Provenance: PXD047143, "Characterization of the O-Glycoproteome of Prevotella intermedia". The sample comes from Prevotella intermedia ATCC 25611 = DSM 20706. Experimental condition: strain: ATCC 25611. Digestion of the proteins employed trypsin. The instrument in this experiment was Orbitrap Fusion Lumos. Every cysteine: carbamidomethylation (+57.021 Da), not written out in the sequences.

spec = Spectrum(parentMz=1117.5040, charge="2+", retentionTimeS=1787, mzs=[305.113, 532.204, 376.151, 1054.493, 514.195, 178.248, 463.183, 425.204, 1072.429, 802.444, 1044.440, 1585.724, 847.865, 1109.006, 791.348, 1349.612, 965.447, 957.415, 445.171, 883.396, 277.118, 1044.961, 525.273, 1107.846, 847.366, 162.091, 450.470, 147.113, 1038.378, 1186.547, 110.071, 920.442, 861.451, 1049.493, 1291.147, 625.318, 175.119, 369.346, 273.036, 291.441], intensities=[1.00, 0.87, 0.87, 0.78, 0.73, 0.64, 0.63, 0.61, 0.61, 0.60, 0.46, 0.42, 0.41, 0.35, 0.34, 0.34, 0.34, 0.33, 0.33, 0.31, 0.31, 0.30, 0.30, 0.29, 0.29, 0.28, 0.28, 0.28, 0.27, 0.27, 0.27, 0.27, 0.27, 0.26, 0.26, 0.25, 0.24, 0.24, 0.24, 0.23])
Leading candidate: (+26.02)-YDASSVGNHDIETGHTVYDK - fairly confident, 90%
Modified residues: an acetaldehyde adduct on the N-terminus | Intensity explained: 58% | Neutral mass: 2232.993 Da
What each peak is:
imm. H 110.07
y1 147.11
a1 162.09
a2 277.12
b2 305.11
b3 376.15
y3 425.20
b4-H2O 445.17
b4 463.18
b5-H2O 532.20
y5 625.32
b16-NH3++ 847.37
b16-NH3++ isotope 847.87
y8 920.44
b9 957.42
y18++ 965.45
b19++ 1044.44
y9 1049.49
b10 1072.43
precursor-NH3++ 1109.01
y14 1585.72